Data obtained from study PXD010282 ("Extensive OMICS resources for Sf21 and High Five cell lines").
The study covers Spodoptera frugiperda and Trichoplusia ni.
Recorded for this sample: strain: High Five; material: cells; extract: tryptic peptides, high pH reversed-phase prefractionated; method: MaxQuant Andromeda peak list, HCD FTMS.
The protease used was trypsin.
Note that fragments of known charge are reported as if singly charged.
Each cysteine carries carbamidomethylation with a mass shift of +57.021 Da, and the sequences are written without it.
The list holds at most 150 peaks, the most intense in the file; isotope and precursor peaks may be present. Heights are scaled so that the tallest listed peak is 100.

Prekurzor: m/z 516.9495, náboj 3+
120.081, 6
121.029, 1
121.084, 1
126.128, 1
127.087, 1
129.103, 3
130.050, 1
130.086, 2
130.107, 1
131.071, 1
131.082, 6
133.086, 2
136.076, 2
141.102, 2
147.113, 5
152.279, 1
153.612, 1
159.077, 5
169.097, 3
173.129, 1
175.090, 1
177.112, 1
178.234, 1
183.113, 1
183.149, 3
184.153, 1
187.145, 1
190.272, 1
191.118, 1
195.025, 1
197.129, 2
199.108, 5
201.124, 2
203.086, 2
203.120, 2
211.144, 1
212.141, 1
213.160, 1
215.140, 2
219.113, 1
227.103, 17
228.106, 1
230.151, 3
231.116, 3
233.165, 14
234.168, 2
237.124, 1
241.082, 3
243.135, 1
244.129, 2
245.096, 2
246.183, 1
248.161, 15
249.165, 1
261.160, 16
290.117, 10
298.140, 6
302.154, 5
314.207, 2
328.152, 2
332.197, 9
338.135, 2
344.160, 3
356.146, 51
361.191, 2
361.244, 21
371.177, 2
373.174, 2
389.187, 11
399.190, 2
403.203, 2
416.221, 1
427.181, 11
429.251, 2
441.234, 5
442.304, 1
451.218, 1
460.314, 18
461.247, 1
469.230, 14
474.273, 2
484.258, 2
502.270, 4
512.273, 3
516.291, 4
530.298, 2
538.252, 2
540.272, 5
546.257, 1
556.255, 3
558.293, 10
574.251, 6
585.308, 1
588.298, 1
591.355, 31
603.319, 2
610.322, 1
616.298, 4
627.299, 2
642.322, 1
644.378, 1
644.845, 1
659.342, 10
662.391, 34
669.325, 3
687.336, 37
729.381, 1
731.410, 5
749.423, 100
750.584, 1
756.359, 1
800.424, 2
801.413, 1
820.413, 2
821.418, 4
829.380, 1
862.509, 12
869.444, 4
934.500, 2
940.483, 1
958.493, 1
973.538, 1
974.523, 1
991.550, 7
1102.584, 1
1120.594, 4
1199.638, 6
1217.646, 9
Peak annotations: y1 at 147.113 | y2 at 248.161 | y3 at 361.244 | y4 at 460.314 | y5 at 591.355 | y6 at 662.391 | y7 at 749.423 | y8 at 862.509 | y9 at 991.550 | y10 at 1120.594 | y11 at 1217.646 | y12(2+) at 644.845 | b2 at 261.160 | b3 at 332.197 | b4 at 429.251 | b5 at 558.293 | b6 at 687.336 | b7 at 800.424 | b9 at 958.493 | y1-H2O at 129.103 | y1-NH3 at 130.086 | y2-H2O at 230.151 | y4-H2O at 442.304 | y6-H2O at 644.378 | y7-H2O at 731.410 | y9-H2O at 973.538 | y9-NH3 at 974.523 | y10-H2O at 1102.584 | y11-H2O at 1199.638 | b6-H2O at 669.325 | b8-H2O at 869.444 | b9-H2O at 940.483 | a2 at 233.165 | a5 at 530.298 | a6 at 659.342 | int(SA-CO) at 131.082 | int(AP-CO) at 141.102 | int(SA) at 159.077 | int(AP) at 169.097 | int(IS-CO) at 173.129 | int(AM-CO) at 175.090 | int(IS-H2O) at 183.113 | int(LT-CO) at 187.145 | int(FA-CO) at 191.118 | int(LT-H2O) at 197.129 | int(PE-CO) at 199.108 | int(IS) at 201.124 | int(AM) at 203.086 | int(MV-CO) at 203.120 | int(VL) at 213.160 | int(LT) at 215.140 | int(FA) at 219.113 | int(PE) at 227.103 | int(MV) at 231.116 | int(EI) at 243.135 | int(SAM) at 290.117 | int(APE) at 298.140 | int(AMV) at 302.154 | int(VLT) at 314.207 | int(PEE-H2O) at 338.135 | int(PEE) at 356.146 | int(SAMV) at 389.187 | int(ISAM) at 403.203 | int(APEE) at 427.181 | int(PEEI) at 469.230 | int(PEEISA) at 627.299 | imm F at 120.081 | imm F iso1 at 121.084 | y1-H2O iso1 at 130.107 | int(PE) iso1 at 228.106 | a2 iso1 at 234.168 | y2 iso1 at 249.165
Candidate peptides: {"IFAPEEISAMVLTK": "near certain, 99%"}
PTMs: none
Elemental formula: C71H117N15O21S
Precursor neutral mass: 1547.827 Da